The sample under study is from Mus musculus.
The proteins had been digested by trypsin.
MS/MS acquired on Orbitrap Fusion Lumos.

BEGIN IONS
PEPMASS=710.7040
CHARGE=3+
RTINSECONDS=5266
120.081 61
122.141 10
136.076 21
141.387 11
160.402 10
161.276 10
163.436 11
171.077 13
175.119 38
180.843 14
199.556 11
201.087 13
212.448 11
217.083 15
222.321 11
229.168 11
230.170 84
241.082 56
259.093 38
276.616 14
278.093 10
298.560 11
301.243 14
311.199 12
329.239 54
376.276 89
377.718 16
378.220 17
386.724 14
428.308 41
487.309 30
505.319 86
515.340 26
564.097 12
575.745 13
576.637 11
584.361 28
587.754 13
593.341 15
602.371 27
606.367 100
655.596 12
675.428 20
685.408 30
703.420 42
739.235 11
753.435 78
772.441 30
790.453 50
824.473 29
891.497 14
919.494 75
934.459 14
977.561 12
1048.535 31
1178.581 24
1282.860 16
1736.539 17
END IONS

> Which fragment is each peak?
376.276: y1 +K(tmt), 505.319: y2 +E, 606.367: y3 +T, 753.435: y4 +F, 824.473: y5 +A, 329.239: b1 +(tmt)-V, 428.308: b2 +V, 515.340: b3 +S, 602.371: b4 +S, 703.420: b5 +T, 790.453: b6 +S, 919.494: b7 +E, 1048.535: b8 +E, 487.309: y2-H2O, 584.361: b4-H2O, 685.408: b5-H2O, 772.441: b6-H2O, 301.243: a1, 675.428: a5, 891.497: a7, 201.087: internal EA, 217.083: internal SE, 241.082: internal EE-H2O, 259.093: internal EE, 120.081: immonium F, 230.170: tag ion

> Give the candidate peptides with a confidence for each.
(tmt)-VVSSTSEEEEAFTEK(tmt)
How sure: high
Could also be: -

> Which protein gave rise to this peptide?
Oxidation resistance protein 1 (Oxr1, Q4KMM3), residues 199 to 213.

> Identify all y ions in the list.
y1, y2, y3, y4 and y5.

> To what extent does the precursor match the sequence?
We calculate m/z 710.7000, so the error is +5.6 ppm.

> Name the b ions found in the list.
b1, b2, b3, b4, b5, b6, b7 and b8.